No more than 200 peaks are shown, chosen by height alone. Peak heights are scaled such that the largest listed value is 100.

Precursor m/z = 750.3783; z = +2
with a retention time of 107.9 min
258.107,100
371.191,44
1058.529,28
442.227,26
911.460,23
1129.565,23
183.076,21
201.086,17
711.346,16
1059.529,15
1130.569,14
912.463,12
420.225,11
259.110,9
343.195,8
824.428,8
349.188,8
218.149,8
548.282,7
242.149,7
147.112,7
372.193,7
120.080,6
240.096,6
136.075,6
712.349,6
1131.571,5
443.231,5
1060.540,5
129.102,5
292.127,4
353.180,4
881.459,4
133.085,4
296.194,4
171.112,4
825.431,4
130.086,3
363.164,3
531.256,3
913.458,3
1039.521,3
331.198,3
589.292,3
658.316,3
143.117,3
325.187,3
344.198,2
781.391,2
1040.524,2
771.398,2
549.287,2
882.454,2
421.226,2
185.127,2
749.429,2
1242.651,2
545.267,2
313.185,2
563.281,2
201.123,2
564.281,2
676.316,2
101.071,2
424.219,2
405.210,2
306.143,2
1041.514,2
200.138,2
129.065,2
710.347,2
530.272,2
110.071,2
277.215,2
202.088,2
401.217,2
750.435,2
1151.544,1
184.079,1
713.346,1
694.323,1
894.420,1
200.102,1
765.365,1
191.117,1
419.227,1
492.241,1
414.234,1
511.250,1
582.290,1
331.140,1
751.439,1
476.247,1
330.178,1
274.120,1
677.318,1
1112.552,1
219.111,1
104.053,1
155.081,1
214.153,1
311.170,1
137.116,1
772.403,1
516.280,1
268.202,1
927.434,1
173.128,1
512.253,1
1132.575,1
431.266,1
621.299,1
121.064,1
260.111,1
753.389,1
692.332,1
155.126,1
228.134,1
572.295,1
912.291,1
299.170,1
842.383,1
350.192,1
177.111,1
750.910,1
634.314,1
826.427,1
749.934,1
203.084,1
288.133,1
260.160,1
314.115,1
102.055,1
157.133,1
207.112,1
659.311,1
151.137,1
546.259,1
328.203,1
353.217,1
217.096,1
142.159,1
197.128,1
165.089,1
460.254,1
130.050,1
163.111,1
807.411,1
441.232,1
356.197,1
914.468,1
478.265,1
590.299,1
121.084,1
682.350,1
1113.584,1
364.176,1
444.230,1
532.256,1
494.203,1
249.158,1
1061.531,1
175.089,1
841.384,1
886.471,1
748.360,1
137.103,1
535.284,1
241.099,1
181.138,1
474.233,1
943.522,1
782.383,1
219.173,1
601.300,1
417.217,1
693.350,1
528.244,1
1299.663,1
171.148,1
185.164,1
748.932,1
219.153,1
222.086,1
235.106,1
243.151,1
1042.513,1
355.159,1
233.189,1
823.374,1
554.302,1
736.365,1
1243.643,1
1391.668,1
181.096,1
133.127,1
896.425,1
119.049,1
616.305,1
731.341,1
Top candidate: [Acetyl]-SAGLAFSLYQAMAK (confidence 99%)
Modifications: acetylation on the N-terminus | Mass error: -4.6 ppm | Protein match: Serpin H1 (SERPINH1, P50454) | Neutral mass: 1498.742 Da
Fragment annotation: 101.071 immonium Q | 102.055 a(1) | 104.053 immonium M | 120.080 immonium F | 121.084 immonium F 13C | 129.065 int AG | 129.102 y(1)-H2O | 130.050 b(1) | 130.086 y(1)-NH3 | 136.075 immonium Y | 143.117 int GL-CO | 147.112 y(1) | 157.133 int LA-CO | 171.112 int GL | 175.089 int AM-CO | 183.076 b(2)-H2O | 184.079 b(2)-H2O 13C | 185.127 int LA | 191.117 int AF-CO | 200.102 int QA | 200.138 y(2)-H2O | 201.086 b(2) | 201.123 y(2)-NH3 | 202.088 b(2) 13C | 203.084 int AM | 207.112 int FS-CO | 217.096 int FS-H2O | 218.149 y(2) | 219.111 int AF | 219.153 y(2) 13C | 235.106 int FS | 240.096 b(3)-H2O | 241.099 b(3)-H2O 13C | 242.149 int AGL | 243.151 int AGL 13C | 258.107 b(3) | 259.110 b(3) 13C | 260.111 b(3) 13C2 | 274.120 int AMA | 288.133 int AFS-H2O | 292.127 int YQ | 306.143 int AFS | 313.185 int AGLA | 331.140 int QAM | 343.195 a(4) | 344.198 a(4) 13C | 349.188 y(3) | 350.192 y(3) 13C | 353.180 b(4)-H2O | 363.164 int YQA | 371.191 b(4) | 372.193 b(4) 13C | 405.210 int LYQ | 414.234 a(5) | 419.227 int LAFS | 420.225 y(4) | 421.226 y(4) 13C | 424.219 b(5)-H2O | 442.227 b(5) | 443.231 b(5) 13C | 476.247 int LYQA | 492.241 int SLYQ | 494.203 int YQAM | 511.250 int FSLY | 512.253 int FSLY 13C | 531.256 y(5)-NH3 | 532.256 y(5)-NH3 13C | 548.282 y(5) | 549.287 y(5) 13C | 589.292 b(6) | 590.299 b(6) 13C | 658.316 b(7)-H2O | 694.323 y(6)-NH3 | 711.346 y(6) | 712.349 y(6) 13C | 771.398 b(8)-H2O | 772.403 b(8)-H2O 13C | 824.428 y(7) | 825.431 y(7) 13C | 826.427 y(7) 13C2 | 911.460 y(8) | 912.463 y(8) 13C | 913.458 y(8) 13C2 | 914.468 y(8) 13C3 | 1058.529 y(9) | 1059.529 y(9) 13C | 1060.540 y(9) 13C2 | 1129.565 y(10) | 1130.569 y(10) 13C | 1131.571 y(10) 13C2 | 1132.575 y(10) 13C3 | 1242.651 y(11) | 1299.663 y(12)

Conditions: Sample species: Homo sapiens. The sample: material: cultured cells; method: SILAC triplex (light, medium, heavy), Q Exactive HCD DDA; mixed cell types: embryonic stem cells, embryonic stem cell-derived MSC, bone marrow-derived MSC; extract: nuclear protein fraction; fraction: 11. For digestion, trypsin was used. Fragmentation was carried out by HCD.